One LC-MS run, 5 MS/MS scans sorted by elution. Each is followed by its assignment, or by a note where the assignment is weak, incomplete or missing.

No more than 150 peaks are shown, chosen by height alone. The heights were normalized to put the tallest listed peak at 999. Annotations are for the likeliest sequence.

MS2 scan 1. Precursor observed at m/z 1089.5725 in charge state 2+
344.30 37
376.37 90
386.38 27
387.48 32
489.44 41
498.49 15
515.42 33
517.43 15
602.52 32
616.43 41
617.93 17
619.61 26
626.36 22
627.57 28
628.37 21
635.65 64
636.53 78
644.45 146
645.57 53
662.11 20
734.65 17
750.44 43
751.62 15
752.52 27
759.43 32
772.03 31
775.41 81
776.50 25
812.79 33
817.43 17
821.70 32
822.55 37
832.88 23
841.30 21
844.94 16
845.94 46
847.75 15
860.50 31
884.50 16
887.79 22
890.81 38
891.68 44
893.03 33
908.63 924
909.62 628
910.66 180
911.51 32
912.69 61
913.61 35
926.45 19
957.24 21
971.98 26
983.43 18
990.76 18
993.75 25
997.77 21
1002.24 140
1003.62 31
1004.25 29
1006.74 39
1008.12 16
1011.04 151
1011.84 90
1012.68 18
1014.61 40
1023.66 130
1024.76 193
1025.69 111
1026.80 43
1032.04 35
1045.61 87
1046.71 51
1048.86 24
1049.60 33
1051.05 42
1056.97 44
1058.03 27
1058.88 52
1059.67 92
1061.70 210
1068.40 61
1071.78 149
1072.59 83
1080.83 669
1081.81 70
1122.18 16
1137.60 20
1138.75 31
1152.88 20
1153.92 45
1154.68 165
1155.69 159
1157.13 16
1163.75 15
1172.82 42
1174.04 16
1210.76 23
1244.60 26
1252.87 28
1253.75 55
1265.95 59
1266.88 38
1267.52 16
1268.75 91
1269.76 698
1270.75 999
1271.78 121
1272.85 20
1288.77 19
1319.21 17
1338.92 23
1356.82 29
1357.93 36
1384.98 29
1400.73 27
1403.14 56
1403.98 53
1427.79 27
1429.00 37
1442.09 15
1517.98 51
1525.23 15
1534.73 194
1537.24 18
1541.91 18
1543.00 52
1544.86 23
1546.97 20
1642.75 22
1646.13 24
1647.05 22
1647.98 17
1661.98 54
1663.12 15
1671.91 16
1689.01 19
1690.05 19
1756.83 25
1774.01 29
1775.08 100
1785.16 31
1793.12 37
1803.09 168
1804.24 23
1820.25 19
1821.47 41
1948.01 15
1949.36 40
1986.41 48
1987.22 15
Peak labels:
376.37	y1
386.38	b1
489.44	y2
515.42	b2
616.43	a3
636.53	y3
644.45	b3
645.57	b3 iso1
750.44	y4
751.62	y4 iso1
775.41	b4
776.50	b4 iso1
821.70	y5
891.68	y6-NH3
908.63	y6
909.62	y6 iso1
1023.66	y7
1154.68	b7
1269.76	b8
1356.82	b9
1427.79	b10
Peptide: [+229.1629]-REEMHLEDSANFIK[+229.1629] via the M+1 peak (0.99)
Backbone bonds with an ion: 11 of 13; Protein: Sarcoplasmic/endoplasmic reticulum calcium ATPase 2 (Atp2a2, O55143); Organism: Mus musculus; Precursor neutral mass: 2177.130 Da (M+1 peak)

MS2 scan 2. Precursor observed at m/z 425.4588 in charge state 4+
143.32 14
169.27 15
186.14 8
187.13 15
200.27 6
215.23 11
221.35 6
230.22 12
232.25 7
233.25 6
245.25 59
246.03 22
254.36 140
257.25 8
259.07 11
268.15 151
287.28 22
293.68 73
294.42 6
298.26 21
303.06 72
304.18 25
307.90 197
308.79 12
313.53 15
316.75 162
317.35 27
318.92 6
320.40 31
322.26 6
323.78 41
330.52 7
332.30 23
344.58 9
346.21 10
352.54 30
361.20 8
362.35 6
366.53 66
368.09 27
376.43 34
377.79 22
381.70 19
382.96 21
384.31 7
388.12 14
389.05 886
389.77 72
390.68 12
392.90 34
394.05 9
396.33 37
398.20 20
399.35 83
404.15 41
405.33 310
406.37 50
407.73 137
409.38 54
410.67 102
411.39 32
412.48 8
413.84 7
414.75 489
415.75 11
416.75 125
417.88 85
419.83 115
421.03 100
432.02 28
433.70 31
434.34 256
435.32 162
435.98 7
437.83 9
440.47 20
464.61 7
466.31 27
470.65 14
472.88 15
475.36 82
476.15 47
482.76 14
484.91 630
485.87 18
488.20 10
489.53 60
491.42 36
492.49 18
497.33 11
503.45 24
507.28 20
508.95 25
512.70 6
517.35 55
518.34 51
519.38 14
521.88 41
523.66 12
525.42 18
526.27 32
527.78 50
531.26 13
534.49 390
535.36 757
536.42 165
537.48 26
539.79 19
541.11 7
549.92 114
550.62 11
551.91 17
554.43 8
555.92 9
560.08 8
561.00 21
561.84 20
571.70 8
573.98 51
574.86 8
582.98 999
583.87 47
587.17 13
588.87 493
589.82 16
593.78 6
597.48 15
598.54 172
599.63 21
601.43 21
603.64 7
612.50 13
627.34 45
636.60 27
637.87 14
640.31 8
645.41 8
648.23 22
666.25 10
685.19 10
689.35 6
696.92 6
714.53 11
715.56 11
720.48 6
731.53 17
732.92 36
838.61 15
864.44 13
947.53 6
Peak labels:
316.75	b4^2+
405.33	y3
434.34	b2
484.91	y8^2+
517.35	b3-H2O
534.49	y9^2+
535.36	b3
536.42	b3 iso1
549.92	b8^2+
582.98	y10^2+
598.54	b9^2+
601.43	y5
Peptide: [+229.1629]-GFTPVVDDPVTER with a calcium ion in place of two protons (+37.947 Da); the site is not settled (0.90)
Protein: LIM zinc-binding domain-containing Nebulette (Nebl, Q9DC07); Organism: Mus musculus; Precursor neutral mass: 1697.806 Da

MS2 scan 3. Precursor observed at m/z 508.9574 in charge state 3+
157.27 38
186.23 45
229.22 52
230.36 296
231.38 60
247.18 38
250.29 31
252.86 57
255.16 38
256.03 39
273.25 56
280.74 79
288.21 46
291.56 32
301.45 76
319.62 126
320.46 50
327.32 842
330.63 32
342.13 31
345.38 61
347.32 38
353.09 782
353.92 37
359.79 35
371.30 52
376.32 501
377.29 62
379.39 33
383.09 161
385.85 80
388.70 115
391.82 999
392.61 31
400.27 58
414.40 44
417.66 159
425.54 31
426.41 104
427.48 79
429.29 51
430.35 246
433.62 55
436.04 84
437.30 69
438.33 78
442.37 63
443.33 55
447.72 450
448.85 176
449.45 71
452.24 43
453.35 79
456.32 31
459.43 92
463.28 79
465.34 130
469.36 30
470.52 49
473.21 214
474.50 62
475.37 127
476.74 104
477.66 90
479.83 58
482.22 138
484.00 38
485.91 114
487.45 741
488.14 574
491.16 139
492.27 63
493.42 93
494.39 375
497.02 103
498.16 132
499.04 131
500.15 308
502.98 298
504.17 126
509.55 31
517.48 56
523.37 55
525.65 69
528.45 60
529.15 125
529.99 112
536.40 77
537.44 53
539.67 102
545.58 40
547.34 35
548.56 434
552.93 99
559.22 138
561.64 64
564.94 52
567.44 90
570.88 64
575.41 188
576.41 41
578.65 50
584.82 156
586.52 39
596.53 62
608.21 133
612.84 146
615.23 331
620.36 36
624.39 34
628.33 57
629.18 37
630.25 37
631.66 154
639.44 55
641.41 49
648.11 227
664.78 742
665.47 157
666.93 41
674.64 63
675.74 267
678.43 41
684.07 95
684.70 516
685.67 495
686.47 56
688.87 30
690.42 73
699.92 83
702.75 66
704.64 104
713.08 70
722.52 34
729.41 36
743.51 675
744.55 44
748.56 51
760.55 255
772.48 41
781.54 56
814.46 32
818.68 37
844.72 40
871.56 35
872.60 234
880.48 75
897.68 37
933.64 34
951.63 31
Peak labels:
376.32	y1
377.29	y1 iso1
391.82	y5^2+
430.35	b2
447.72	b6^2+
548.56	y8^2+
575.41	b9^2+
612.84	y9^2+
631.66	y4
743.51	b5
744.55	b5 iso1
Peptide: [+229.1629]-AEVVDEIAAK[+229.1629] + a sodium ion in place of a proton (+21.982 Da) (site open) (0.90)
Protein: Nuclear protein localization protein 4 homolog (Nploc4, P60670); Organism: Mus musculus; Precursor neutral mass: 1523.850 Da

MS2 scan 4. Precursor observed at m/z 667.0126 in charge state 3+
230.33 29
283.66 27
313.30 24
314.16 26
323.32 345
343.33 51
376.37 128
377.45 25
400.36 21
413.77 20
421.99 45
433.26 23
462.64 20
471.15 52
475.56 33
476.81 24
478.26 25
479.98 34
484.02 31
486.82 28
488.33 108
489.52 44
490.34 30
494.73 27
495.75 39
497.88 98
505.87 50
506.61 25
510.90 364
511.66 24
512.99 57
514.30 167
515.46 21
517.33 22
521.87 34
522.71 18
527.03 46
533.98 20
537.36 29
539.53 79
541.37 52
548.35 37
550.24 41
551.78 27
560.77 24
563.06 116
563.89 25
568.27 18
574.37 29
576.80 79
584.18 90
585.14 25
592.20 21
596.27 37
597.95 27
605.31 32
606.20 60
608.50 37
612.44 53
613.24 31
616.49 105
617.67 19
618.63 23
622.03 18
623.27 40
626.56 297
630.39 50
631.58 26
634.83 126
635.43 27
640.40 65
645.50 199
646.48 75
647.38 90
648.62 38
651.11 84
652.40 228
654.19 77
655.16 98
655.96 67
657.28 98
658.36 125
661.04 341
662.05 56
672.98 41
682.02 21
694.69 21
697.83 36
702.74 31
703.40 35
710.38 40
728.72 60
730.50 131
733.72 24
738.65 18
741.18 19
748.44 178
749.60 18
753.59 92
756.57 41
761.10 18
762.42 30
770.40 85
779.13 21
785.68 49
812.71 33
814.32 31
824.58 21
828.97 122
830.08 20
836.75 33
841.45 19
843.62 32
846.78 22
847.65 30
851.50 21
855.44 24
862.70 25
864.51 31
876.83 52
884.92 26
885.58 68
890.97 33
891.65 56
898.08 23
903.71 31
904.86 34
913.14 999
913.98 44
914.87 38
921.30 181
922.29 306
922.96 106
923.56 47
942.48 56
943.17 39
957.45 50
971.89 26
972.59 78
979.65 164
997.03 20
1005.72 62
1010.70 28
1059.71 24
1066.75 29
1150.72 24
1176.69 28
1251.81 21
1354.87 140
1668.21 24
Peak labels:
343.33	b1
488.33	y4
497.88	b7^2+
517.33	b3
616.49	b4
617.67	b4 iso1
626.56	b10^2+ or y11-H2O^2+
651.11	y5
661.04	precursor-H2O^3+
730.50	b5
748.44	y6
749.60	y6 iso1
828.97	y15^2+
843.62	b6
913.14	b15^2+
1251.81	b10
Peptide: [+229.1629]-LSSVNLESAVPYPTDR plus a sodium ion in place of a proton (+21.982 Da), site not determined (0.90)
Protein: Laminin subunit alpha-2 (Lama2, Q60675); Organism: Mus musculus; Precursor neutral mass: 1998.016 Da

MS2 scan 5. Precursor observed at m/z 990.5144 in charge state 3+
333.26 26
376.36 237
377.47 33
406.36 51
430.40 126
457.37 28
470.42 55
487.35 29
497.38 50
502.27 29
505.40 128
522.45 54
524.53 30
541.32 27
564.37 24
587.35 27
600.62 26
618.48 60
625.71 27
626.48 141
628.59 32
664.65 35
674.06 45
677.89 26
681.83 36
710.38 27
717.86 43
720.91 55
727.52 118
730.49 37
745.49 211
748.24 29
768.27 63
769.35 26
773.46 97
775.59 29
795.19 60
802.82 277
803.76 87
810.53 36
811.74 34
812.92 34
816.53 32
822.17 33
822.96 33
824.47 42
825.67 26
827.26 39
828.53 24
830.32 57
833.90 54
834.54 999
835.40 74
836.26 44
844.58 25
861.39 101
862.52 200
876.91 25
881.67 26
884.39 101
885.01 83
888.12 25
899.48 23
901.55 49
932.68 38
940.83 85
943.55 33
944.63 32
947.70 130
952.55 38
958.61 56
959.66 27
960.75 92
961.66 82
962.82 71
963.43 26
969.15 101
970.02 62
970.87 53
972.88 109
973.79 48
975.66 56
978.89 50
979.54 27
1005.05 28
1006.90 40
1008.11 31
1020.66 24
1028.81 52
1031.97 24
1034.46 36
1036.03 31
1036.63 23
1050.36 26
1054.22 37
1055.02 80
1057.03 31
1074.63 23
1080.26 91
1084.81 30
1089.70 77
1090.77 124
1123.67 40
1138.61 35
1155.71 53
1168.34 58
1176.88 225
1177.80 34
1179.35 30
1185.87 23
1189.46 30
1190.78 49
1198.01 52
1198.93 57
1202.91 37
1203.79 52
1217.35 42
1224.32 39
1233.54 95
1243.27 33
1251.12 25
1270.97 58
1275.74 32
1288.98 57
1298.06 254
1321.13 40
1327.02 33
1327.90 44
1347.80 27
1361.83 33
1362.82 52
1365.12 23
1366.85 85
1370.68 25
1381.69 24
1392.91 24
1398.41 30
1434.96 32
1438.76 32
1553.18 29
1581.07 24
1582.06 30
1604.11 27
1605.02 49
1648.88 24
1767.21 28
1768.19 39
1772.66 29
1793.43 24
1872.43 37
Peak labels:
376.36	y1
377.47	y1 iso1
430.40	b2
487.35	y2-H2O
505.40	y2
618.48	y3
727.52	b5
802.82	b12^2+
844.58	y5-NH3
861.39	y5
884.39	b13^2+
940.83	b14^2+
960.75	y6
1089.70	y7
1176.88	b18^2+
1233.54	b19^2+
1298.06	b20^2+
1347.80	y9-H2O
Peptide: [+229.1629]-SIPTVNEN[+0.9840]LENYYLEVNELEK[+229.1629] (0.55) or [+229.1629]-SIPTVNENLENYYLEVN[+0.9840]ELEK[+229.1629] (0.15) or [+229.1629]-SIPTVN[+0.9840]ENLENYYLEVNELEK[+229.1629] (0.10) or [+229.1629]-SIPTVNENLEN[+0.9840]YYLEVNELEK[+229.1629] (0.10)
Protein: Lumican (Lum, P51885); Organism: Mus musculus; Precursor neutral mass: 2968.521 Da

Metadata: Biological source: Mus musculus. Sample details: strain: Diversity Outbred; material: heart; mixed in run: 10 mice of ages 6, 12 and 18 months, both sexes. Cleaved with trypsin. Acquired on Orbitrap Fusion with CID. Fragment m/z values are accurate only to about 0.5.